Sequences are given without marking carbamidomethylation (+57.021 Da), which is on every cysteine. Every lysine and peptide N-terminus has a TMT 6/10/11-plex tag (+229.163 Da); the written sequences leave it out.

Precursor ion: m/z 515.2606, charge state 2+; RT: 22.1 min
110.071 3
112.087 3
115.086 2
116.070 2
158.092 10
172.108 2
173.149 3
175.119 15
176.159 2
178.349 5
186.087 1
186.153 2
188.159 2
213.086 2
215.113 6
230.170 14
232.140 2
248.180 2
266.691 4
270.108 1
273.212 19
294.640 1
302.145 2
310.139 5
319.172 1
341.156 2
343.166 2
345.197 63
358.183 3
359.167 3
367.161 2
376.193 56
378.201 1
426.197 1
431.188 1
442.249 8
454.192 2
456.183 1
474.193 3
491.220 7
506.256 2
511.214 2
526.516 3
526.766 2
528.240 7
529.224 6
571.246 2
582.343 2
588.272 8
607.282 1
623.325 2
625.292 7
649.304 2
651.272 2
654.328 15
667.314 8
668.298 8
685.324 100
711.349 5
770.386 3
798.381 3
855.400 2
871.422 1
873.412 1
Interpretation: DPPDGSGR
Certainty: very high, 99%
Competing matches: none found
Molecular formula: C39[13C]4H69N12[15N]O16; Monoisotopic mass: 1028.5090 Da; Error: -2.3 ppm; Cleavages seen: 7 of 7; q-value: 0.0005; Protein: CDKN2AIP N-terminal-like protein (CDKN2AIPNL, Q96HQ2); Protein's organism: Homo sapiens; Neutral mass: 1028.507 Da
Peaks accounted for: 112.087 immonium R-NH3; 158.092 y1-NH3; 175.119 y1; 213.086 int. PD; 215.113 y2-NH3; 230.170 tag ion; 232.140 y2; 270.108 int. PDG; 294.640 y6 2+; 302.145 y3-NH3; 310.139 int. PPD; 319.172 y3; 343.166 y7 2+; 345.197 b1; 358.183 y4-H2O; 359.167 y4-NH3; 367.161 int. PPDG; 376.193 y4; 442.249 b2; 454.192 int. PPDGS; 474.193 y5-NH3; 491.220 y5; 506.256 precursor-H2O 2+; 511.214 int. PPDGSG; 571.246 y6-NH3; 588.272 y6; 654.328 b4; 667.314 y7-H2O; 668.298 y7-NH3; 685.324 y7; 711.349 b5; 770.386 a6; 798.381 b6; 855.400 b7

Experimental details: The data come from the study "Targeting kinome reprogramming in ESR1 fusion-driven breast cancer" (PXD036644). Organisms in this study: Homo sapiens and Mus musculus. Experimental condition: material: patient-derived xenograft tumor; clinical group: ER-positive breast cancer; fraction: 04. Digest: trypsin. The measurements used LTQ Orbitrap as the mass spectrometer and HCD for fragmentation.